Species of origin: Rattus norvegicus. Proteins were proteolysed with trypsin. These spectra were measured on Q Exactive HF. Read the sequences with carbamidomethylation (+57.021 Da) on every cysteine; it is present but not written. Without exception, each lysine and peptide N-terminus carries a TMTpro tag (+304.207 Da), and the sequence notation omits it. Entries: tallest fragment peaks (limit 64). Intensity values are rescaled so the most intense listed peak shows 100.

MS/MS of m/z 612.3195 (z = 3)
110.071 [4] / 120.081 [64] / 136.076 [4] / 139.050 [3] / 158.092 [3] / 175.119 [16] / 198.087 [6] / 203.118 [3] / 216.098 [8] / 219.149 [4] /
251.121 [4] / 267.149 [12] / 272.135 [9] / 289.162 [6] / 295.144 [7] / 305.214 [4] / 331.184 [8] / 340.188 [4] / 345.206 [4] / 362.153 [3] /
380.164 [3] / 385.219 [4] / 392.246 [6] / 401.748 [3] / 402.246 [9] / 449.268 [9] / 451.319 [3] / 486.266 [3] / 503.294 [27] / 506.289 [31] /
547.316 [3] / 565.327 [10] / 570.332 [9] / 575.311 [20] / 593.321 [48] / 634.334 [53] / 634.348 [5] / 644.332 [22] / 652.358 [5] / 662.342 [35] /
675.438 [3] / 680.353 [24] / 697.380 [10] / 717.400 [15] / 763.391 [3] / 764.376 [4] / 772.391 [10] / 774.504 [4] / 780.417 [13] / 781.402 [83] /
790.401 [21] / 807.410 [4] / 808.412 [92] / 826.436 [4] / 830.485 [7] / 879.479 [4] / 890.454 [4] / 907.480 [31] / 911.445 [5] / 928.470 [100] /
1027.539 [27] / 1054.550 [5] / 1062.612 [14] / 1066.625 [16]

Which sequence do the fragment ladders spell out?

Precursor: m/z 612.3195; charge: 3+; neutral mass: 1833.937 Da.

y fragments, read from the C-terminus, starting with one water and one proton (19.018):
y1 175.119: +156.101 = R
y2 289.162: +114.043 = N
y3 402.246: +113.084 = L/I
y4 503.294: +101.048 = T
y5 634.334: +131.040 = M
y6 781.402: +147.068 = F
y7 928.470: +147.068 = F
y8 1027.539: +99.069 = V
MH+ exceeds the last y ion by 807.40, corresponding to a gap, not read here

Beginning at a proton (1.007), read the b ions from the N-terminus:
b1 392.246: +391.239 = S with the terminal +304.21
b2 449.268: +57.022 = G
b3 506.289: +57.021 = G
b4 593.321: +87.032 = S
b5 680.353: +87.032 = S
b6 808.412: +128.059 = Q
b7 907.480: +99.068 = V
b8 1054.550: +147.070 = F

The peptide in the match is SGGSSQVFFMTLNR, at 1833.937 Da by calculation. The mass differences alone cannot distinguish L from I.

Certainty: confident
Interpreted peaks: {"120.081": "imm F", "158.092": "y1-NH3+", "175.119": "y1+", "198.087": "int. SQ-H2O", "216.098": "int. SQ", "267.149": "int. FF-CO", "272.135": "y2-NH3+", "289.162": "y2+", "295.144": "int. FF", "305.214": "tag ion", "362.153": "int. FMT-H2O", "380.164": "int. FMT", "385.219": "y3-NH3+", "392.246": "b1+", "402.246": "y3+", "449.268": "b2+", "486.266": "y4-NH3+", "503.294": "y4+", "506.289": "b3+", "565.327": "a4+", "575.311": "b4-H2O+", "593.321": "b4+", "634.334": "y5+", "652.358": "a5+", "662.342": "b5-H2O+", "680.353": "b5+", "763.391": "y6-H2O+", "764.376": "y6-NH3+", "780.417": "a6+", "781.402": "y6+", "790.401": "b6-H2O+", "808.412": "b6+", "890.454": "b7-NH3+", "907.480": "b7+", "911.445": "y7-NH3+", "928.470": "y7+", "1027.539": "y8+", "1054.550": "b8+"}